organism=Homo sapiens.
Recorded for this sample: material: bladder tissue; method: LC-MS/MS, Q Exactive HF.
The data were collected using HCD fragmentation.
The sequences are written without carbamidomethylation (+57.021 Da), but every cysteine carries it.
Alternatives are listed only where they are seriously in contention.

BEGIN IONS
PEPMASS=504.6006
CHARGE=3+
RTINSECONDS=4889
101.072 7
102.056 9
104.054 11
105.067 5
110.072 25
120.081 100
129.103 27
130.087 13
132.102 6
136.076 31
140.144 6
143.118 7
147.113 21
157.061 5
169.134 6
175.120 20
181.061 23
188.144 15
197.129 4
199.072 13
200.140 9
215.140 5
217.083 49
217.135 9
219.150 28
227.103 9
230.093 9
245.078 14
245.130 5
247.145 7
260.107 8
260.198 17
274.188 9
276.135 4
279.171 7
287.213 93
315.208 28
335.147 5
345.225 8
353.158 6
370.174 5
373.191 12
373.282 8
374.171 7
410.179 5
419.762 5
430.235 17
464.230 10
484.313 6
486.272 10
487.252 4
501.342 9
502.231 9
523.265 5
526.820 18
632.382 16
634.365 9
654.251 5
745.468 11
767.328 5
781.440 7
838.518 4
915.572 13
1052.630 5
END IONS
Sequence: DESQHGLLMQLLK
Confidence: near certain, 99%
PTMs: none | Chemical formula: C65H110N18O21S | Cleavages seen: 10 of 12 | Source protein: Exportin-7 (XPO7, Q9UIA9) | Location: 209-221 | Organism: Homo sapiens | Measured neutral mass: 1510.780 Da
Marked peaks:
217.083 a2
129.103 y1-H2O
110.072 imm H
147.113 y1
526.820 y9(2+)
260.198 y2
632.382 y5
245.078 b2
130.087 y1-NH3
915.572 y8
373.191 int(LMQ)
104.054 imm M
745.468 y6
634.365 y11(2+)
102.056 imm E
501.342 y4
373.282 y3
101.072 imm Q
484.313 y4-NH3
353.158 int(SQH)
1052.630 y9
335.147 int(SQH-H2O)
767.328 b7
410.179 int(SQHG)
654.251 b6